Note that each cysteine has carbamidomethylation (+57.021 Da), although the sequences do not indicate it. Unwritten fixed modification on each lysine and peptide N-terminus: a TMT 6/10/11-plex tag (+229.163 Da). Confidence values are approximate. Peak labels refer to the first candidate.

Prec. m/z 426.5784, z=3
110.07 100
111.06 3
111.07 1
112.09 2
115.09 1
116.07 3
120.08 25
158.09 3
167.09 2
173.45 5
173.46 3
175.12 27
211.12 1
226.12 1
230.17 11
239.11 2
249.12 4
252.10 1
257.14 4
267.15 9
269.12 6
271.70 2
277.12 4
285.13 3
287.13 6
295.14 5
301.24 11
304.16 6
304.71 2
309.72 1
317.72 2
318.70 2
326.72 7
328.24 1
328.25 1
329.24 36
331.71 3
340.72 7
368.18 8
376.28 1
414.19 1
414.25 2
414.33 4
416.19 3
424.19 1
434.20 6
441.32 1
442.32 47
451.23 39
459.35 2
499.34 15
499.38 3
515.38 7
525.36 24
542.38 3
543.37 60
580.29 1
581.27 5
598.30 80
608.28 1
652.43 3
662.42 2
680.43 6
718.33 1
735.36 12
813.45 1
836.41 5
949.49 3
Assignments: y1 +R 175.12, y2 +E 304.16, y3 +F 451.23, y3++ 226.12, y4 +F 598.30, y5 +H 735.36, y5++ 368.18, y6 +T 836.41, y7 +L 949.49, b1 +V 329.24, b2 +L 442.32, b3 +T 543.37, b4 +H 680.43, b4++ 340.72, b5++ +F 414.25, y1-NH3 158.09, y2-NH3 287.13, y3-NH3 434.20, y4-H2O 580.29, y4-NH3 581.27, y5-NH3 718.33, b3-H2O 525.36, b4-H2O 662.42, b4-H2O++ 331.71, a1 301.24, a2 414.33, a3 515.38, a4 652.43, internal TH-CO 211.12, internal TH 239.11, internal FE-CO 249.12, internal HF-CO 257.14, internal FF-CO 267.15, internal FE 277.12, internal HF 285.13, internal FF 295.14, internal FFE 424.19, imm H 110.07, imm R-NH3 112.09, imm F 120.08, cleaved tag 230.17
Proposed peptide: VLTHFFER (0.99)
Modifications: only the fixed ones | Calculated mass: 1276.7131 Da | Matched intensity: 88% | Backbone bonds with an ion: 7 of 7 | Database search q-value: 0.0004 | Protein match: Xaa-Arg dipeptidase (PM20D2, Q8IYS1) | Position in protein: 61-68 | Organism: Homo sapiens | Observed mass: 1276.713 Da | Order taken from the database: none

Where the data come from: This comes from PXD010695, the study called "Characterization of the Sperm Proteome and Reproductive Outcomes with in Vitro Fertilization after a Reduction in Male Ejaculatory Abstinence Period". Species: Homo sapiens. Sample conditions: material: sperm from semen; clinical group: normal. Digestion enzyme: trypsin. Which instrument and fragmentation? Orbitrap Fusion and HCD.